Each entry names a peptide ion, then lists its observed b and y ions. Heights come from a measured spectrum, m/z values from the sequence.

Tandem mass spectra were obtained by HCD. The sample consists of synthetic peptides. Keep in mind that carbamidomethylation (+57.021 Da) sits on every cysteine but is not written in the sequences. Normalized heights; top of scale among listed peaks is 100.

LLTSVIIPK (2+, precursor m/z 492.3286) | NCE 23
147.113	6	y1
227.175	68	b2
244.166	24	y2
328.223	7	b3
357.250	4	y3
379.245	8	y7 2+
435.787	2	y8 2+
470.334	6	y4
514.324	7	b5
569.402	4	y5
627.408	3	b6
656.434	13	y6
757.482	100	y7
870.566	8	y8

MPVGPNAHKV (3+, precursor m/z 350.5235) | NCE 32
118.086	28	y1
227.642	4	y4 2+
229.101	5	b2
246.181	72	y2
328.169	10	b3
333.190	38	y6 2+
361.701	52	y7 2+
383.240	62	y3
385.190	16	b4
411.235	12	y8 2+
454.277	32	y4
568.320	29	y5
665.373	24	y6
722.394	100	y7
821.463	32	y8

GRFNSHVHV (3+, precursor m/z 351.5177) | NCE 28
118.086	59	y1
214.130	29	b2
246.140	18	y4 2+
255.145	82	y2
281.640	2	b5 2+
289.656	13	y5 2+
346.677	2	y6 2+
350.170	68	b6 2+
354.214	33	y3
361.198	24	b3
399.704	21	b7 2+
420.212	2	y7 2+
468.233	22	b8 2+
475.241	69	b4
491.272	13	y4
562.273	42	b5
578.305	8	y5
692.347	2	y6
699.332	70	b6
798.401	100	b7

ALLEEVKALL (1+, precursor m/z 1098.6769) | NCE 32
185.128	23	b2
245.186	2	y2
298.213	27	b3
427.255	29	b4
444.318	36	y4
543.386	10	y5
556.298	57	b5
655.366	30	b6
672.429	3	y6
783.461	14	b7
854.498	100	b8
967.582	25	b9

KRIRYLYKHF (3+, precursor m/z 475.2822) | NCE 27
166.086	19	y1
277.698	2	b4 2+
285.203	1	b2
303.145	26	y2
415.772	1	b6 2+
497.303	3	b7 2+
561.351	100	b8 2+
594.303	1	y4
629.880	20	b9 2+
870.451	1	y6
1121.694	1	b8

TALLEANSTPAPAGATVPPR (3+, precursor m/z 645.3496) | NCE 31
173.092	77	b2
175.119	17	y1
272.172	10	y2
286.176	64	b3
369.224	100	y3
399.260	15	b4
433.248	42	y9 2+
468.293	7	y4
517.293	6	y11 2+
528.303	9	b5
569.341	23	y5
599.340	8	b6
697.399	38	y7
713.383	6	b7
768.436	18	y8
800.415	11	b8
865.489	70	y9
936.526	11	y10
1033.579	25	y11

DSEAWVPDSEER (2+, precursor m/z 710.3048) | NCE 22
175.119	1	y1
203.066	3	b2
304.162	1	y2
332.109	9	b3
366.662	1	y6 2+
403.146	21	b4
416.196	1	y7 2+
433.204	1	y3
509.235	1	y8 2+
520.236	2	y4
544.754	1	y9 2+
589.225	24	b5
609.275	1	y10 2+
635.263	1	y5
688.294	27	b6
732.316	100	y6
785.346	1	b7
831.384	35	y7
1017.464	19	y8
1088.501	5	y9
1217.543	1	y10

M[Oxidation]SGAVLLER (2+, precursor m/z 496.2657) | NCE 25
175.119	12	y1
235.075	65	b2
265.668	1	y4 2+
292.096	19	b3
304.162	21	y2
315.203	5	y5 2+
350.721	1	y6 2+
363.133	33	b4
379.232	1	y7 2+
417.246	50	y3
422.748	1	y8 2+
462.202	17	b5
530.330	100	y4
575.286	5	b6
629.398	65	y5
688.370	2	b7
700.435	24	y6
757.457	78	y7
817.412	1	b8
844.489	31	y8

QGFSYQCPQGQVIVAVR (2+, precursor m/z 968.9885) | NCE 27
175.119	14	y1
186.087	4	b2
274.187	8	y2
333.156	11	b3
345.224	33	y3
420.188	4	b4
444.293	21	y4
533.822	2	y10 2+
557.377	14	y5
583.251	6	b5
613.837	5	y11 2+
656.445	9	y6
677.867	3	y12 2+
711.310	7	b6
759.398	2	y13 2+
784.504	3	y7
802.914	1	y14 2+
841.525	16	y8
871.340	6	b7
876.448	2	y15 2+
904.959	1	y16 2+
968.393	1	b8
1066.637	100	y10
1096.452	2	b9
1153.473	1	b10
1226.667	43	y11
1354.726	20	y12
1380.600	2	b12
1493.684	1	b13
1517.789	6	y13
1592.753	2	b14
1604.821	7	y14

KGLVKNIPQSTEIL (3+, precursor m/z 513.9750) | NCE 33
132.102	100	y1
186.124	1	b2
245.186	14	y2
299.208	3	b3
377.253	2	b7 2+
398.276	16	b4
425.779	2	b8 2+
489.808	10	b9 2+
526.371	2	b5
533.324	8	b10 2+
583.848	14	b11 2+
621.359	1	y11 2+
648.370	60	b12 2+
704.912	7	b13 2+
753.498	22	b7
850.551	2	b8
978.609	5	b9
1065.641	2	b10
1295.732	3	b12

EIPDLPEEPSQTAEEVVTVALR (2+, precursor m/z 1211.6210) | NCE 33
175.119	8	y1
243.134	9	b2
288.203	5	y2
340.187	2	b3
359.240	21	y3
455.214	26	b4
458.309	6	y4
559.356	20	y5
568.298	9	b5
658.425	12	y6
665.350	1	b6
750.407	14	y14 2+
757.493	9	y7
814.928	3	y15 2+
886.536	11	y8
923.436	4	b8
927.976	35	y17 2+
984.518	8	y18 2+
1015.578	11	y9
1086.615	17	y10
1090.558	13	y20 2+
1187.663	20	y11
1315.722	6	y12
1402.754	6	y13
1499.806	100	y14
1628.849	12	y15
1757.892	4	y16
1854.944	40	y17

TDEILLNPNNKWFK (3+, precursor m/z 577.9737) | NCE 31
147.113	17	y1
217.082	100	b2
294.181	16	y2
346.124	65	b3
418.724	3	y6 2+
459.209	13	b4
467.251	56	y7 2+
480.261	11	y3
524.272	43	y8 2+
572.293	15	b5
580.814	33	y9 2+
608.355	5	y4
637.356	66	y10 2+
685.377	3	b6
693.898	32	y11 2+
722.398	8	y5
758.420	38	y12 2+
815.933	17	y13 2+
836.441	7	y6
933.494	90	y7
1047.537	38	y8
1160.621	19	y9
1273.705	5	y10

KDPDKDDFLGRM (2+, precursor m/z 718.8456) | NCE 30
150.058	1	y1
244.129	22	b2
306.159	1	y2
341.182	7	b3
363.181	7	y3
456.209	11	b4
476.265	5	y4
491.245	11	y8 2+
548.758	8	y9 2+
584.304	3	b5
597.285	100	y10 2+
623.333	19	y5
644.320	3	b11 2+
654.798	19	y11 2+
699.331	1	b6
738.360	15	y6
814.358	3	b7
853.387	19	y7
961.426	1	b8
981.482	17	y8
1074.510	1	b9
1096.509	7	y9
1131.532	1	b10
1193.562	35	y10
1308.589	5	y11

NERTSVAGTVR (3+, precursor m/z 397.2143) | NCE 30
175.119	16	y1
188.121	2	y3 2+
216.632	1	y4 2+
244.093	1	b2
251.124	3	b4 2+
252.150	1	y5 2+
274.187	9	y2
294.640	3	b5 2+
375.235	13	y3
400.194	3	b3
432.257	88	y4
473.775	9	y9 2+
501.242	5	b4
503.294	100	y5
538.296	11	y10 2+
588.274	54	b5
602.362	6	y6
687.342	26	b6
689.394	1	y7
758.379	2	b7
790.442	1	y8